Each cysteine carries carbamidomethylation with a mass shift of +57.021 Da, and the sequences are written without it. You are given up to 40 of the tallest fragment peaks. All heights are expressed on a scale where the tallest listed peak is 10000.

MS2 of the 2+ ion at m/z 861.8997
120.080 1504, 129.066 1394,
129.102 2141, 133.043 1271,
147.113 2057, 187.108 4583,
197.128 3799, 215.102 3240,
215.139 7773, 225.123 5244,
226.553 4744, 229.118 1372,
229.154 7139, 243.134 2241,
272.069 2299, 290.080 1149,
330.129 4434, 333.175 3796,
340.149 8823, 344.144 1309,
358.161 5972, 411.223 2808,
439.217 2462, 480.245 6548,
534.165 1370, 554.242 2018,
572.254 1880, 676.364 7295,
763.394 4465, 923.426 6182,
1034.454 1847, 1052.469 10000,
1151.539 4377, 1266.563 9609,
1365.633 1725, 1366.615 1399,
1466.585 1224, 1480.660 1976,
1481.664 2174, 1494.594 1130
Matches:
1. ELDVDVECSPVFGEK, probability 0.99
Elemental formula: C74H115N17O28S | Calculated mass: 1721.7818 Da | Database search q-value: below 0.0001 | Taxon: Fervidobacterium pennivorans | Neutral mass: 1721.785 Da | Residues the ladder does not order: E1-L2, P10-V11, G13-E14
Assignments: 120.080: Imm-F, 129.102: y1-H2O, 133.043: Imm-C(cam), 147.113: y1, 187.108: DV-CO internal, 197.128: PV internal, 215.102: DV internal, 215.139: a2, 225.123: b2-H2O, 229.118: LD internal, 243.134: b2, 272.069: EC-H2O internal, 290.080: EC internal, 330.129: DVD internal, 333.175: y3, 340.149: b3-H2O, 344.144: DVE internal, 358.161: b3, 439.217: b4-H2O, 480.245: y4, 554.242: b5-H2O, 572.254: b5, 676.364: y6, 763.394: y7, 923.426: y8, 1034.454: y9-H2O, 1052.469: y9, 1151.539: y10, 1266.563: y11, 1365.633: y12, 1480.660: y13, 1481.664: y13 13C

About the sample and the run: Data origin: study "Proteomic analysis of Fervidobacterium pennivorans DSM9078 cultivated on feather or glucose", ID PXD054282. Taxon: Fervidobacterium pennivorans DSM 9078. The sample: strain: DSM 9078; genome: CP003260. The protease used was trypsin. Source instrument: Orbitrap Exploris 480.